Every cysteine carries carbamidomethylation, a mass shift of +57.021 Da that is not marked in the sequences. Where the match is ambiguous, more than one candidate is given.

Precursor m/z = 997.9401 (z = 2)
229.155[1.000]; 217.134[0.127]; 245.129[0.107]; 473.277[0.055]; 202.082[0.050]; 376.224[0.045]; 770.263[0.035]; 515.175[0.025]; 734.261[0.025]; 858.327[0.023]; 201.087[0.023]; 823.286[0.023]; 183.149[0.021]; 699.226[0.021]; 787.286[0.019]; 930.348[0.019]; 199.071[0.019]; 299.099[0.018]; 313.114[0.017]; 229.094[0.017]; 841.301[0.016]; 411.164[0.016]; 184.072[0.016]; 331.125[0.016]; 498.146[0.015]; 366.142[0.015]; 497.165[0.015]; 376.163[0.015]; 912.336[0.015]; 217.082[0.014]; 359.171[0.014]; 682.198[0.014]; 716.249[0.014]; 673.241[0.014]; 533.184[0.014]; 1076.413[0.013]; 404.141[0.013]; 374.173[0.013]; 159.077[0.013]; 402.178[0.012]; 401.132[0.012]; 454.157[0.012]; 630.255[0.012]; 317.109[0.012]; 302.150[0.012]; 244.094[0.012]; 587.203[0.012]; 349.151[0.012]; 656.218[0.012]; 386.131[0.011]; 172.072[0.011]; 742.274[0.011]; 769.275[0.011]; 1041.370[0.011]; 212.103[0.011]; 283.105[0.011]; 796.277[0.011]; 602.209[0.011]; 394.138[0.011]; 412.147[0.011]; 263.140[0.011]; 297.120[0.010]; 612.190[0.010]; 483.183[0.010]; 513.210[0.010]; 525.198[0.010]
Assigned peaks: 229.155 -> y2 +PL | 376.224 -> y3 +F | 473.277 -> y4 +P | 202.082 -> b2 +NS | 317.109 -> b3 +D | 404.141 -> b4 +S | 533.184 -> b5 +E | 734.261 -> b7 +NS | 1076.413 -> b11 | 184.072 -> b2-H2O | 299.099 -> b3-H2O | 386.131 -> b4-H2O | 515.175 -> b5-H2O | 716.249 -> b7-H2O | 787.286 -> b8-H2O | 858.327 -> b9-H2O | 930.348 -> b10-NH3 | 159.077 -> SA internal | 172.072 -> NG internal | 199.071 -> SE-H2O internal | 201.087 -> AE internal | 217.082 -> SE internal | 217.134 -> FP-CO internal | 229.094 -> NGG internal | 244.094 -> EN internal | 245.129 -> FP internal | 302.150 -> GFP internal | 313.114 -> SEN-H2O internal | 331.125 -> SEN internal | 359.171 -> GGFP internal | 376.163 -> NGGF internal
Possible peptides:
  NSDSENSAAAEANGGFPFPL (0.90)
Modifications: none
Chemical formula: C85H123N23O33
Calculated monoisotopic mass: 1993.8654 Da
Error: +0.1 ppm
Cleavages seen: 9 of 19
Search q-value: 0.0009
Order taken from the database: N1-S2, N6-S7, A8-E11, A12-F16, P19-L20

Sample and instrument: Source species: Caenorhabditis elegans. Sample details: strain: syp-4::ha(ie29); gfp::cosa-1(meIs8); genotype: HA-tagged SYP-4, GFP-tagged COSA-1; material: meiotic nuclei from germline; time: young adult (48 hours after L1); medium: peptone-enriched nematode growth medium with E. coli OP50; treatment: bait: anti-HA antibody (SYP-4::HA); extract: anti-HA immunoprecipitation, in-gel digestion. Proteins were digested with chymotrypsin.